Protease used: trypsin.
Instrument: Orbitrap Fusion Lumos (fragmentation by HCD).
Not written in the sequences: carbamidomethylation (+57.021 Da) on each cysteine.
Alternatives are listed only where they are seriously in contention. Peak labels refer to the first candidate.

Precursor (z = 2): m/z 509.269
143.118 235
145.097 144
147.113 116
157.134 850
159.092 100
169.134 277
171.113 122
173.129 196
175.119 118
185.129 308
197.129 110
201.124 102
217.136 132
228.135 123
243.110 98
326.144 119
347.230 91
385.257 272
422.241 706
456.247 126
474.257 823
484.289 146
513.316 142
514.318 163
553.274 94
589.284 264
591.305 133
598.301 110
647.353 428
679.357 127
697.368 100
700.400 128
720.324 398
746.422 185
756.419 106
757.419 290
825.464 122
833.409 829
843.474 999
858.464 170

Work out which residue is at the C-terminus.
K = lysine.

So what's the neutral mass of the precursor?
A neutral mass of 1016.523 Da follows from (m/z − 1.00728) × 2.

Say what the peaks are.
147.113 y1, 474.257 y4, 589.284 y5, 720.324 y6, 833.409 y7, 185.129 b2, 456.247 y4-18, 157.134 a2

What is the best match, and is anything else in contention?
  AILMDPTEK	near certain

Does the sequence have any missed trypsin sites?
None.

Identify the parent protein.
Radical SAM (Moth_1786, Q2RHK2), residues 111 to 119; the same sequence is also encoded elsewhere (other genes: 2).

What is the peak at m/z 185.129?
Identity of m/z 185.129: b2 - the first 2 residues (AI), charge 1+.